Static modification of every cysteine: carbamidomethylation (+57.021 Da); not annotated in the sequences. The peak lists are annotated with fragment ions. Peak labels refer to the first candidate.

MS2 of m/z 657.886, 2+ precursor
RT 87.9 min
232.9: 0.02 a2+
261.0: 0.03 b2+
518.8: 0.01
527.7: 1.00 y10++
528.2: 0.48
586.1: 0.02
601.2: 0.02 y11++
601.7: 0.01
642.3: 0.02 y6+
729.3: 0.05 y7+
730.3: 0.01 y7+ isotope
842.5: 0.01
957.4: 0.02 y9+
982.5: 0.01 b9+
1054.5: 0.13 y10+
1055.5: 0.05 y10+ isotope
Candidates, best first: {"LFPDISPLVVSK": 0.65, "IFPDISPLVVSK": 0.30}
The I/L forms fit the peaks equally well.
Precursor neutral mass: 1313.757 Da

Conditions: Taxonomy: Rhizobium cf. leguminosarum. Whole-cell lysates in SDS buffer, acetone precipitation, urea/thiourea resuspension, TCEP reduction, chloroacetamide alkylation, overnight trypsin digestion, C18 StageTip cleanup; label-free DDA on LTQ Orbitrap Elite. Experimental condition: material: whole cell lysate; treatment: sulfoquinovose. Peptides were produced with trypsin as the protease. Spectra from LTQ Orbitrap Elite, fragmentation method CID. Low-resolution MS/MS; allow 0.5 m/z on fragment masses.